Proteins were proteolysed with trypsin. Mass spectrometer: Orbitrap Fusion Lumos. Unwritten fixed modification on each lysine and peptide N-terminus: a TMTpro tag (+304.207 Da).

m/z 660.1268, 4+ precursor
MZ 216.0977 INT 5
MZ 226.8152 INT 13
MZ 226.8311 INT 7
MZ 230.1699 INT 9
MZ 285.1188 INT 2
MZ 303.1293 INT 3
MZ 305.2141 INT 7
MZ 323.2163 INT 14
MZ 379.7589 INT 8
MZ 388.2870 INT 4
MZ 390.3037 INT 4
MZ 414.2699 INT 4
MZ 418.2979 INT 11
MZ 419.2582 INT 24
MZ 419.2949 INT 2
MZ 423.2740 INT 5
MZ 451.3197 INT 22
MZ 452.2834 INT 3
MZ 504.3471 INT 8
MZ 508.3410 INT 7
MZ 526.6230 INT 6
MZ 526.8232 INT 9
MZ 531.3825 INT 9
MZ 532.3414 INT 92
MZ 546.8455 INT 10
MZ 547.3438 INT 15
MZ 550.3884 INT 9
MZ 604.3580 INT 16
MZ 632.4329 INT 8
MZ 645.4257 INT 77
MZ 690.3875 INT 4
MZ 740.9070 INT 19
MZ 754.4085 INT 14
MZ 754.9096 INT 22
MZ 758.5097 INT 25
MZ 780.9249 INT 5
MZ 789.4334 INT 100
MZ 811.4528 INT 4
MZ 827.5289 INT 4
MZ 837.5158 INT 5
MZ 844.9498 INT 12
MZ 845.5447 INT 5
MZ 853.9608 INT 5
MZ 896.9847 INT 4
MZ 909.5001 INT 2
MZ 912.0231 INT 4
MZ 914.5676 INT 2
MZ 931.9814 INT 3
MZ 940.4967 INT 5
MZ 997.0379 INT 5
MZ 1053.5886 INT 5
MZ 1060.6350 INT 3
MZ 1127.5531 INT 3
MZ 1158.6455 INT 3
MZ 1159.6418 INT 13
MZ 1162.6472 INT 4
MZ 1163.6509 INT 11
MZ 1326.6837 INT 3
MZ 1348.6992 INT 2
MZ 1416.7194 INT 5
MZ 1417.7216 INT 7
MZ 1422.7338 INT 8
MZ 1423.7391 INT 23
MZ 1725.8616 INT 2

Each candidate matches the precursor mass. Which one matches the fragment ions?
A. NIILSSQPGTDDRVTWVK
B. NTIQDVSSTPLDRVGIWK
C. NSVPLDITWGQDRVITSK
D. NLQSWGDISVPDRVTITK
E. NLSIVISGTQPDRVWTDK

Choice A (NIILSSQPGTDDRVTWVK). Compare the matched b and y ions: 18 for A, 2 for B, 2 for C, 4 for D and 4 for E.

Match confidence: 99%
Peaks accounted for:
  789.4334 y11 2+
  532.3414 b2
  645.4257 b3
  758.5097 b4
  419.2582 b1
  451.3197 y1
  740.9070 y10 2+
  604.3580 y7 2+
  844.9498 y12-NH3 2+
  546.8455 y6 2+
  550.3884 y2
  504.3471 a2
  305.2141 whole tag
  526.6230 y11 3+
  780.9249 y11-NH3 2+
  940.4967 y14 2+
  997.0379 y15 2+
  216.0977 internal SQ
  1053.5886 y16 2+
  845.5447 b5
  837.5158 y4
  827.5289 b5-H2O
  896.9847 y13 2+
  931.9814 y14-NH3 2+
  303.1293 internal SSQ
  1060.6350 b7
  285.1188 internal SSQ-H2O
  914.5676 b6-H2O